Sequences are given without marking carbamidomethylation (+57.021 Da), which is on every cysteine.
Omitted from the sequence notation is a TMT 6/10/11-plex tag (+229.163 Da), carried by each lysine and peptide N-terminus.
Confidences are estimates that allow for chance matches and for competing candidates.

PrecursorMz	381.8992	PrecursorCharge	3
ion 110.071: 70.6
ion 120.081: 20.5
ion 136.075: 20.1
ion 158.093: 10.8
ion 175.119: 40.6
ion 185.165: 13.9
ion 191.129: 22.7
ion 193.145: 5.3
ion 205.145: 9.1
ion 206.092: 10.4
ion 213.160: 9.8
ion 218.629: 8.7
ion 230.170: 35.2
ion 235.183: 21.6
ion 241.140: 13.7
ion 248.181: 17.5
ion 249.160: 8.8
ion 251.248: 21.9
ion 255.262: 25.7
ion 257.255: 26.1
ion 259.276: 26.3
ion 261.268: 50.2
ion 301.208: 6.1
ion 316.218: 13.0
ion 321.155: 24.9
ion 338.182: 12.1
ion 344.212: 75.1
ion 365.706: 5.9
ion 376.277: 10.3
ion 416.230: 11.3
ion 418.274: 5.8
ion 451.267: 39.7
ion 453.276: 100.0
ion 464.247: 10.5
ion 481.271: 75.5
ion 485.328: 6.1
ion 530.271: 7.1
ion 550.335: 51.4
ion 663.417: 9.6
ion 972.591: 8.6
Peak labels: 175.119: y1, 338.182: y2, 451.267: y3, 550.335: y4, 663.417: y5, 344.212: b1, 481.271: b2, 241.140: b2(2+), 158.093: y1-NH3, 321.155: y2-NH3, 464.247: b2-NH3, 316.218: a1, 453.276: a2, 185.165: int LV-CO, 213.160: int LV, 110.071: imm. H, 136.075: imm. Y, 230.170: intact tag
Top candidate: NHLVLYR - confident, 99%
Chemical formula: C50[13C]4H87N14[15N]O12; Share of listed intensity explained: 65%; Bonds covered: 6 of 6; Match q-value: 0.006

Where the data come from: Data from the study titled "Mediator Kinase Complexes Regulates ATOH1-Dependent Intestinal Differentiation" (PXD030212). Sample: Mus musculus. Sample details: material: small intestinal organoids. Digestion was done with trypsin. Run on Orbitrap Exploris 480.